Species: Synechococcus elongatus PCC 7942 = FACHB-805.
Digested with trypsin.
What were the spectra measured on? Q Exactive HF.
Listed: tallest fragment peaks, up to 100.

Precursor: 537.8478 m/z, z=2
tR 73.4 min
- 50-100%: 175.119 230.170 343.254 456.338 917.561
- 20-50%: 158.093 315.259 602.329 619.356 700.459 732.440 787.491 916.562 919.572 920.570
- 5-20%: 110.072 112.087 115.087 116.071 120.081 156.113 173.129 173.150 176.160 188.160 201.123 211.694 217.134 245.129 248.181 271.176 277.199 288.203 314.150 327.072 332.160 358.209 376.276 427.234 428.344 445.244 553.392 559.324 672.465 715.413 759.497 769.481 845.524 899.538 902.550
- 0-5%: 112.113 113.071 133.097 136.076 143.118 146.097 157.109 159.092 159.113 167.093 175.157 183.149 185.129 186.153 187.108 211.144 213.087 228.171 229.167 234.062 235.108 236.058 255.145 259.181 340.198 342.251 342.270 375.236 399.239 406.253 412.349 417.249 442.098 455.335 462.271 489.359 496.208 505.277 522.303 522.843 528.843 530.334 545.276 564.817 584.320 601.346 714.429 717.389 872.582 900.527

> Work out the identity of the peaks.
* 175.119 = y1
* 288.203 = y2
* 375.236 = y3
* 522.303 = y4
* 619.356 = y5
* 732.440 = y6
* 343.254 = b1
* 456.338 = b2
* 553.392 = b3
* 700.459 = b4
* 787.491 = b5
* 157.109 = y1-18
* 158.093 = y1-17
* 271.176 = y2-17
* 358.209 = y3-17
* 505.277 = y4-17
* 601.346 = y5-18
* 602.329 = y5-17
* 714.429 = y6-18
* 715.413 = y6-17
* 769.481 = b5-18
* 315.259 = a1
* 428.344 = a2
* 672.465 = a4
* 759.497 = a5
* 528.843 = prec-18^2+
* 173.129 = internal-SL-28
* 183.149 = internal-LP-28
* 201.123 = internal-SL
* 211.144 = internal-LP
* 217.134 = internal-PF-28
* 235.108 = internal-FS
* 245.129 = internal-PF
* 314.150 = internal-PFS-18
* 332.160 = internal-PFS
* 445.244 = internal-LPFS
* 112.087 = R-17 immonium
* 120.081 = F immonium
* 230.170 = intact tag

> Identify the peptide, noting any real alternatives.
#1 [TMT6plex]-LLPFSLR, probability 99%

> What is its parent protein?
DUF3291 domain-containing protein (Synpcc7942_2103, Q31LD6), residues 20 to 26.

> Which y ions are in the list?
y1, y2, y3, y4, y5 and y6.

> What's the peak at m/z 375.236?
At m/z 375.236: y3, corresponding to the last 3 residues (SLR), charge 1+.

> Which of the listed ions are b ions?
b1, b2, b3, b4 and b5.